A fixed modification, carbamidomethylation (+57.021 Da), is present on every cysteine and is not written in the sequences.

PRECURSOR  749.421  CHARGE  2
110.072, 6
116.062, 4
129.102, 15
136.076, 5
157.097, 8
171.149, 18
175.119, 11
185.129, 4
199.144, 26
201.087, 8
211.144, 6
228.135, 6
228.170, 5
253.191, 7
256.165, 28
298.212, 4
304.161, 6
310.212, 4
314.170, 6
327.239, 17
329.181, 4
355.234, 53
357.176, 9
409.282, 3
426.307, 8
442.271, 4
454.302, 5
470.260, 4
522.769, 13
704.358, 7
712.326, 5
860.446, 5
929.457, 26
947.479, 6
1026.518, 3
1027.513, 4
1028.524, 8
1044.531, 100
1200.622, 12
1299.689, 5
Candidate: VVVGVPSGVTAVEER (very high, 99%)
Molecular formula: C65H112N18O22; Cleavages seen: 9 of 14; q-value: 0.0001
What each peak is: int. VG-CO (129.10); int. VG (157.10); a2 (171.15); y1 (175.12); b2 (199.14); int. VVG (256.17); b3 (298.21); y2 (304.16); a4 (327.24); int. GVTA (329.18); b4 (355.23); a5 (426.31); b5 (454.30); y10²⁺ (522.77); y6 (704.36); y8 (860.45); y9 (947.48); y10-H2O (1026.52); y10-NH3 (1027.51); y10 (1044.53); y12 (1200.62); y13 (1299.69)

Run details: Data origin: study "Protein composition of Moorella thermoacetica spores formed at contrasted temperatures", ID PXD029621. Taxonomy: Moorella thermoacetica ATCC 39073. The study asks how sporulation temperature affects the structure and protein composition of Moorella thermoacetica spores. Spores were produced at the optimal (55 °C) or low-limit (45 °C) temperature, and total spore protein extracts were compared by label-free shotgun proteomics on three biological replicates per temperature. Sample details: strain: ATCC 39073; material: spores; treatment: sporulation at 55 °C; medium: meat liver agar; extract: total spore protein extract. Protease used: trypsin. The spectra come from Exactive Plus, and fragmentation was by HCD.